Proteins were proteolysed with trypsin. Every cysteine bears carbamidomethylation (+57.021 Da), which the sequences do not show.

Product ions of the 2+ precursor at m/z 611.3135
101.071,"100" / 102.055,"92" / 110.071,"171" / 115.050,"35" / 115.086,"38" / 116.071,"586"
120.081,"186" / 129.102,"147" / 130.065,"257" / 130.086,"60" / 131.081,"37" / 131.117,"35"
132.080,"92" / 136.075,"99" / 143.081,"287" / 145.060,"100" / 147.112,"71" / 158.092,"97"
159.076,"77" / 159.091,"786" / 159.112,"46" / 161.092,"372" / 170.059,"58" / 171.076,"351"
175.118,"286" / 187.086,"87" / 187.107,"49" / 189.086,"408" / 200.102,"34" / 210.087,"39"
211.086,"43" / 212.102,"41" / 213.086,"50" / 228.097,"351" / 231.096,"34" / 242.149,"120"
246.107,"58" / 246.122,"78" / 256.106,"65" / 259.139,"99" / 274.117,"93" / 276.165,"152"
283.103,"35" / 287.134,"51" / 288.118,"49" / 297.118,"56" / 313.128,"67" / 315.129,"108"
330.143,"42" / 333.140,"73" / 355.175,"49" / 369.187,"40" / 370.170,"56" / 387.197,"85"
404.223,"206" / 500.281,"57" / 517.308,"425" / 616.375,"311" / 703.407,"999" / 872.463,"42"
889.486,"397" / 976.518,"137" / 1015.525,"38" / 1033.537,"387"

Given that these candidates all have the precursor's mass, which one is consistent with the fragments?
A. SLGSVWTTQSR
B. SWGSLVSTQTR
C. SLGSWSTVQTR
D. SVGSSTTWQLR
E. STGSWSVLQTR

(E)
b and y ions with a match: 1 for A, 4 for B, 3 for C, 2 for D and 12 for E.

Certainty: 99%
Peak assignments: y1 +R (175.118), y2 +T (276.165), y3 +Q (404.223), y4 +L (517.308), y5 +V (616.375), y6 +S (703.407), y7 +W (889.486), y8 +S (976.518), y9 +G (1033.537), b2 +ST (189.086), b3 +G (246.107), b4 +S (333.140), y1-NH3 (158.092), y2-NH3 (259.139), y3-NH3 (387.197), y4-NH3 (500.281), y7-NH3 (872.463), y9-H2O (1015.525), b2-H2O (171.076), b3-H2O (228.097), b4-H2O (315.129), a2 (161.092), int TG-CO (131.081), int GS (145.060), int TG (159.076), int SV-CO (159.112), int SV (187.107), int LQ (242.149), int SW-CO (246.122), int SW-H2O (256.106), int SW (274.117), imm(Q) (101.071), imm(W) (159.091)